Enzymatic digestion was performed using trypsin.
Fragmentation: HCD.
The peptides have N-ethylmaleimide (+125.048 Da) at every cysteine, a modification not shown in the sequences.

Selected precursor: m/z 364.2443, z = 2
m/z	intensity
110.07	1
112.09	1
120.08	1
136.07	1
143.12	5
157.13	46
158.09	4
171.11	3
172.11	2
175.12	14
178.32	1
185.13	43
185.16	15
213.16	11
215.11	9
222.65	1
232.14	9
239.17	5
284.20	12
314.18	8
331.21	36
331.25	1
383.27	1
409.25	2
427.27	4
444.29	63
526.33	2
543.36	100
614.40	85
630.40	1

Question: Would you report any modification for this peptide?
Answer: No, none to report.

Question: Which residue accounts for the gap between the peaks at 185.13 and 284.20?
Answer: Spacing 99.07 -> valine (V), residue mass 99.07.

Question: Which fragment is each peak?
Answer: y1 +R 175.12; y2 +G 232.14; y3 +V 331.21; y4 +L 444.29; y4^2 222.65; y5 +V 543.36; y6 +A 614.40; b2 +IA 185.13; b3 +V 284.20; y1-NH3 158.09; y2-NH3 215.11; y3-NH3 314.18; y4-NH3 427.27; y5-NH3 526.33; a2 157.13; int(AV-CO) 143.12; int(AV) 171.11; int(VL-CO) 185.16; int(VL) 213.16; int(AVLV) 383.27; immonium R-NH3 112.09

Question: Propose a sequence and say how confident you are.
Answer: IAVLVGR
Probability: 99%

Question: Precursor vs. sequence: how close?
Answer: The m/z calculates to 364.2449, so the error is -1.6 ppm.

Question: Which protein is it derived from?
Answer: Squalene synthase (Rt10032_c01g0393, A0A511K8S5, Rhodotorula toruloides), residues 379 to 385 (shared; other genes: 3).

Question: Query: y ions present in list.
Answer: y1, y2, y3, y4, y5 and y6.

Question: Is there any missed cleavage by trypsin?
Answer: It has none.